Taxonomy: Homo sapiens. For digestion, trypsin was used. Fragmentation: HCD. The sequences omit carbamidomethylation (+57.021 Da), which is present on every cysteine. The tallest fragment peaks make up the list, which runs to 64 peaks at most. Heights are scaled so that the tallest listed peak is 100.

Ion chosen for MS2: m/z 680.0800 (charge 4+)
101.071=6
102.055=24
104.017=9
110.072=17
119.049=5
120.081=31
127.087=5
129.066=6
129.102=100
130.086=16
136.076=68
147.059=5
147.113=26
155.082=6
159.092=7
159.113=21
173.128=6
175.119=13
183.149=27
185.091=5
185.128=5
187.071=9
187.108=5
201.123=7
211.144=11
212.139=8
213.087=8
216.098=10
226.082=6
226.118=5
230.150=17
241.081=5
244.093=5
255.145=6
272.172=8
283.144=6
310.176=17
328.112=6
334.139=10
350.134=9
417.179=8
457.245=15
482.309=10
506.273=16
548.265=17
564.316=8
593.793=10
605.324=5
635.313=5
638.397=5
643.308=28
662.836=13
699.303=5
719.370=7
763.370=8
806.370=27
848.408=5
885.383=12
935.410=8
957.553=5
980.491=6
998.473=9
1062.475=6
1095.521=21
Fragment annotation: 102.06 is Imm-E; 120.08 is Imm-F; 129.10 is y1-H2O; 130.09 is y1-NH3; 136.08 is Imm-Y; 147.11 is y1; 159.09 is Imm-W; 212.14 is b2-H2O; 230.15 is b2; 310.18 is y2; 328.11 is internal-PDD; 334.14 is internal-GEF; 350.13 is internal-EYG; 457.25 is y3; 605.32 is b10²⁺; 643.31 is y5; 662.84 is b11²⁺; 719.37 is b12²⁺; 806.37 is y6; 935.41 is y7
Assignment: TKPIWTRNPDDITNEEYGEFYK selected as M+1
ID confidence: 0.90
Alternatives: none in contention
Modifications: none
Calculated mass: 2715.2817 Da
Source protein: Heat shock protein HSP 90-alpha (HSP90AA1, P07900)
Location: 293-314
Stretches of unproven order: T1-K2, P3-D10, T13-E15, G18-E19